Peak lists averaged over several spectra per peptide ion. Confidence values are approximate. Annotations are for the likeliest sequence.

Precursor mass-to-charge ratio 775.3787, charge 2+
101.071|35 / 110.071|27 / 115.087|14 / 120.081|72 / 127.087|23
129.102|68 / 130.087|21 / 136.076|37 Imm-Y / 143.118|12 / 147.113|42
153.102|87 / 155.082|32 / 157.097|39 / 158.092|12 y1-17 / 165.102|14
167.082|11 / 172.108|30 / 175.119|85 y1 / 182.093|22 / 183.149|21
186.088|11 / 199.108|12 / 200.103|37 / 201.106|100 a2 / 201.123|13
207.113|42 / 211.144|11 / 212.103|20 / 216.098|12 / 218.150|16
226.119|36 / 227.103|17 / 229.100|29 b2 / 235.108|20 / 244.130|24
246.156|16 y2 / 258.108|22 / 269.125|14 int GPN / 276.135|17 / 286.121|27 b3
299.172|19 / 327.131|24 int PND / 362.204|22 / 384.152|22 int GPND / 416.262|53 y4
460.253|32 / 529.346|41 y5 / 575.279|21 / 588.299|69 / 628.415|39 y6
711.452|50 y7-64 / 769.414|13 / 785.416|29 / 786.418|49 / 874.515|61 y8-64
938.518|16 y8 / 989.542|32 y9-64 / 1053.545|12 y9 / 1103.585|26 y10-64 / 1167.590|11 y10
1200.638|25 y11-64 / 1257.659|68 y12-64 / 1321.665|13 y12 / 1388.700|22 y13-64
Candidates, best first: {"PMGPNDYM[Oxidation]VIGLAR": "99%"}
Mods: oxidation on M8 | Molecular formula: C67H108N18O20S2 | Monoisotopic mass: 1548.7429 Da | Explained intensity: 42% | Backbone bonds with an ion: 10 of 13 | Order taken from the database: P1-M2, Y7-M8, G11-L12

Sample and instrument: The sample was obtained from Escherichia coli. Fragmentation method: HCD.